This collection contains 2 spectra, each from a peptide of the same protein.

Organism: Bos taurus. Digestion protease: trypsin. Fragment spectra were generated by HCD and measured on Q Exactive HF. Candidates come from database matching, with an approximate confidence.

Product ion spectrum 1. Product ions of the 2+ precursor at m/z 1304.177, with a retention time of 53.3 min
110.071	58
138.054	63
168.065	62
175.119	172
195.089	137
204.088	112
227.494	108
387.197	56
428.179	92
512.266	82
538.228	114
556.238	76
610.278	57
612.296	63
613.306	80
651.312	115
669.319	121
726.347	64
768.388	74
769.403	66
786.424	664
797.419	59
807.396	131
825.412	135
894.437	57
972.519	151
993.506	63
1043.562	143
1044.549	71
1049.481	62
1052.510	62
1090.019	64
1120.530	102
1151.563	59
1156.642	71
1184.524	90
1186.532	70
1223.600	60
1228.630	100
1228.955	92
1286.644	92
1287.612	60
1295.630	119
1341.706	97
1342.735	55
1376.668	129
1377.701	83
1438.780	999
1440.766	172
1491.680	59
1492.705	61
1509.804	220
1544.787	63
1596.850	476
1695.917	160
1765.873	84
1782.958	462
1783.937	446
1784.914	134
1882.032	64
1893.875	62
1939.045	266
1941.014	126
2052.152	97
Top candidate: GPSADGALGVSVSAPGGAIASVPNWTLR [almost certain, 99%]
Marked peaks: y14 = 1438.780 | y6 = 786.424 | y16 = 1596.850 | y18 = 1782.958 | y20 = 1939.045 | y15 = 1509.804 | y1 = 175.119 | y17 = 1695.917 | y8 = 972.519 | y9 = 1043.562 | b10 = 825.412 | b10-H2O = 807.396 | b8 = 669.319 | b8-H2O = 651.312 | b7-H2O = 538.228 | y21 = 2052.152 | y13 = 1341.706 | b5 = 428.179 | b7 = 556.238 | y10 = 1156.642 | y6-NH3 = 769.403 | b9 = 726.347 | y19 = 1882.032 | b12-H2O = 993.506 | a10 = 797.419 | b14-H2O = 1151.563 | b11-H2O = 894.437

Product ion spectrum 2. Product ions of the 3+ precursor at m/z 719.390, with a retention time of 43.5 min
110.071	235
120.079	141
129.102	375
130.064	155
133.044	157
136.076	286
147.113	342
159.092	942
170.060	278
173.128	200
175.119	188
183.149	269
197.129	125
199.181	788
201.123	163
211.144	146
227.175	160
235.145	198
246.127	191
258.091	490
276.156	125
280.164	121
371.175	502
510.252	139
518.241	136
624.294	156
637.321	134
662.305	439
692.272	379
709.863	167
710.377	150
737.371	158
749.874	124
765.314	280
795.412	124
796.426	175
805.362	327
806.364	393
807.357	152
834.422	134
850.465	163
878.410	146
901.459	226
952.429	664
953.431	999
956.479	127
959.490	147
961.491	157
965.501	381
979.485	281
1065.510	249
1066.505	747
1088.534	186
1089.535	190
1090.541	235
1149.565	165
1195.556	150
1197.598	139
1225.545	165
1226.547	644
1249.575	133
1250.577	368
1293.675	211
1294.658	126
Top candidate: LIKEELHSQVELLNSFEK [almost certain, 99%]
Marked peaks: a2 = 199.181 | y16++ = 965.501 | y1-H2O = 129.102 | y1 = 147.113 | H immonium = 110.071 | y15++ = 901.459 | y11 = 1293.675 | y7 = 850.465 | b2 = 227.175 | y6 = 737.371 | y8-H2O = 961.491 | y5 = 624.294 | F immonium = 120.079 | y4 = 510.252 | y16-H2O++ = 956.479 | y2 = 276.156
Probable second peptide in the scan: LPC[Carbamidomethyl]IFIC[Carbamidomethyl]ENNR/2 at m/z 718.35, with y1 = 175.119 | b2 = 211.144 | b3 = 371.175 | y6 = 805.362 | y7 = 952.429 | y8 = 1065.510 | y9 = 1225.545

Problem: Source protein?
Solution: Tripeptidyl-peptidase 2 (TPP2, A5PK39).

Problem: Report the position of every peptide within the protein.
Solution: LIKEELHSQVELLNSFEK (169-186), GPSADGALGVSVSAPGGAIASVPNWTLR (413-440).

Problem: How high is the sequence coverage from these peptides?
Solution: 4% of the protein: 46 of 1249 residues.